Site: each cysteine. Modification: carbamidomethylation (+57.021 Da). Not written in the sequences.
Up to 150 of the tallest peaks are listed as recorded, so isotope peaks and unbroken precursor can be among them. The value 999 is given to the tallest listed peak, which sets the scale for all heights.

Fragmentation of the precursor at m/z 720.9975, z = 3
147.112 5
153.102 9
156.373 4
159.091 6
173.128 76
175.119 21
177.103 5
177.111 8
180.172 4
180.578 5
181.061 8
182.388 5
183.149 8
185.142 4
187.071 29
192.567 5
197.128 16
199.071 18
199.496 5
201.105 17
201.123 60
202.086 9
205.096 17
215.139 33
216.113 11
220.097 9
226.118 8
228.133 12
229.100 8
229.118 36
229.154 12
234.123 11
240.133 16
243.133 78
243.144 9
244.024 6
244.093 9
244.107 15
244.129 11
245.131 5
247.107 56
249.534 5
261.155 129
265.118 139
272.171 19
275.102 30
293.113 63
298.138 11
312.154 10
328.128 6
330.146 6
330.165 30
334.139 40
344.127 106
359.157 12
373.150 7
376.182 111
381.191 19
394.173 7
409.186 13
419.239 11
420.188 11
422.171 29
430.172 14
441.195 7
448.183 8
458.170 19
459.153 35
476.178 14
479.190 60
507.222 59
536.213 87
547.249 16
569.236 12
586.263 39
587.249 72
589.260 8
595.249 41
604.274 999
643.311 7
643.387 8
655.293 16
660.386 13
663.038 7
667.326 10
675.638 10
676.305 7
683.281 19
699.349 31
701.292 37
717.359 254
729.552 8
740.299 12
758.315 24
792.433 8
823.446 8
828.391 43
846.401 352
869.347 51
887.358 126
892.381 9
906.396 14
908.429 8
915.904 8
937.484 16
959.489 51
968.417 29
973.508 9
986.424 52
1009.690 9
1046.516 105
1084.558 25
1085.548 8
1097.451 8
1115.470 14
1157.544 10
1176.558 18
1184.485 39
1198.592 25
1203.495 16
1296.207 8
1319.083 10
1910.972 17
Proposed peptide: EYFGGFGEVESIELPMDNK
Certainty: confident, 99%
Modifications: none | Matched intensity: 81% | From protein: Heterogeneous nuclear ribonucleoprotein D0 (Hnrnpd, Q60668) | Location: 200-218 | Organism: Mus musculus | Observed mass: 2159.971 Da | Stretches of unproven order: E1-Y2, F3-F6
Labelled peaks:
mz,ion
604.274,y5
846.401,y7
717.359,y6
265.118,a2
261.155,y2
887.358,b8
376.182,y3
344.127,internal-PMD
1046.516,y9
536.213,b5-18
243.133,internal-IE
173.128,internal-SI-28
587.249,y5-17
293.113,b2
479.190,b4-18
201.123,internal-SI
507.222,y4
986.424,b9
869.347,b8-18
959.489,y8
828.391,y7-18
334.139,internal-FGE
586.263,y5-18
1184.485,b11-18
701.292,b6
229.118,internal-EV
215.139,internal-IE-28
699.349,y6-18
330.165,internal-ESI
275.102,b2-18
422.171,b3-18
968.417,b9-18
187.071,internal-GE
758.315,b7
683.281,b6-18
458.170,internal-PMDN
201.105,internal-PM-28
205.096,internal-FG
1115.470,b10
409.186,internal-FGGF
359.157,y3-17
740.299,b7-18
244.129,y2-17
312.154,internal-ESI-18
1157.544,y10-18
243.144,y2-18
229.100,internal-PM
1097.451,b10-18
147.112,y1
177.103,internal-FG-28

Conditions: The sample analysed here came from Mus musculus. Sample conditions: material: RNA pull-down eluate from differentiated neuronal cell lysate; extract: desthiobiotinylated RNA affinity purification. Digestion enzyme: trypsin. Mass spectrometer: Q Exactive HF. Note that fragments of known charge are reported as if singly charged.